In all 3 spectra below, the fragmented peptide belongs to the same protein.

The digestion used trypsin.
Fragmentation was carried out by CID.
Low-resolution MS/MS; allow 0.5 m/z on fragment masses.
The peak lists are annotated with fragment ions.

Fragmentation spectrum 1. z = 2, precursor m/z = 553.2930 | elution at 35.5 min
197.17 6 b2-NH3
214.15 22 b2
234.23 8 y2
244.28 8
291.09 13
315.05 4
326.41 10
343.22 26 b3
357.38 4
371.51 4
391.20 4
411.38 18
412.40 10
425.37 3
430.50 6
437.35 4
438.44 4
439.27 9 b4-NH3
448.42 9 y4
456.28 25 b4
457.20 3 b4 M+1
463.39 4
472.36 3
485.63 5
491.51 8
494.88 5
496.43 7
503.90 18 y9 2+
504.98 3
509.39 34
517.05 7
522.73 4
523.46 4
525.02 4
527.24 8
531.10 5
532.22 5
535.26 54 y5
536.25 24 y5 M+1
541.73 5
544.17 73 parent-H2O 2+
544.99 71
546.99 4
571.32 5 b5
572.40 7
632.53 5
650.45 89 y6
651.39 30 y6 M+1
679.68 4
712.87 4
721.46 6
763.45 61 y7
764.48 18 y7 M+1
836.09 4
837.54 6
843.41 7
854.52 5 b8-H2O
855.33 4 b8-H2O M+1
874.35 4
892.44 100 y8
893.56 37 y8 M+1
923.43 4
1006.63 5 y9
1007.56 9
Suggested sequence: VNELDSTLSK (secure, 99%)

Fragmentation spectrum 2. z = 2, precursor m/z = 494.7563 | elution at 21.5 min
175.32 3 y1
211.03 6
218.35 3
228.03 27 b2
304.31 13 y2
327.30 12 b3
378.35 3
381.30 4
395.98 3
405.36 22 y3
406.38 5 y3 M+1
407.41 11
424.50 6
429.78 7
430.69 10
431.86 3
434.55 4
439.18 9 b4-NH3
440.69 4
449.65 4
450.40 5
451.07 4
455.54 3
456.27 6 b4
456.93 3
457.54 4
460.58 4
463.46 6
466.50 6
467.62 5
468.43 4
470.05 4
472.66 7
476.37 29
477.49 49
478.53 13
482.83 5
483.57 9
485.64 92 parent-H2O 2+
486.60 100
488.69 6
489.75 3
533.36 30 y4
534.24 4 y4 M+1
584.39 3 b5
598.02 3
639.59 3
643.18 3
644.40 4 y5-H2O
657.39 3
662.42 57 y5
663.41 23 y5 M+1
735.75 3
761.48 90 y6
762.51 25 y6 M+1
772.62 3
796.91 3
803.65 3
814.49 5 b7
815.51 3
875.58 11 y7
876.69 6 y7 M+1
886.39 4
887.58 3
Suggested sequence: INVEQTER (secure, 99%)

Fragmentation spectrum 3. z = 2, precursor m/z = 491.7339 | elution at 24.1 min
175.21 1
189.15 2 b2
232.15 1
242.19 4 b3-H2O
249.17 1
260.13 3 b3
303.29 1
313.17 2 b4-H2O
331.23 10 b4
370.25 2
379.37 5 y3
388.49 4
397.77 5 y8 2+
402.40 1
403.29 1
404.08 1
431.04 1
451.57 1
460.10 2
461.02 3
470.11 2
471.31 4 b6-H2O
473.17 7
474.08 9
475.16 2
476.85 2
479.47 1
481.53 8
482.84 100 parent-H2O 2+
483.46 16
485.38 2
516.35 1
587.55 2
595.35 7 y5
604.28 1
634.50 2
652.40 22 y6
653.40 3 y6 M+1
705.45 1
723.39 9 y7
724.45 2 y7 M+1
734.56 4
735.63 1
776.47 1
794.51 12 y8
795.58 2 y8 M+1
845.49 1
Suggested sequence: STAAGTDFGR (secure, 99%)

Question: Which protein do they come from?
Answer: Uncharacterized protein (SAMN02745229_00030, A0A1M5PLP1, Butyrivibrio fibrisolvens).

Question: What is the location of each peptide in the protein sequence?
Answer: VNELDSTLSK (195-204), STAAGTDFGR (318-327), INVEQTER (817-824).

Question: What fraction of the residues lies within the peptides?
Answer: The protein has 1184 residues and they cover 28 of them (2%).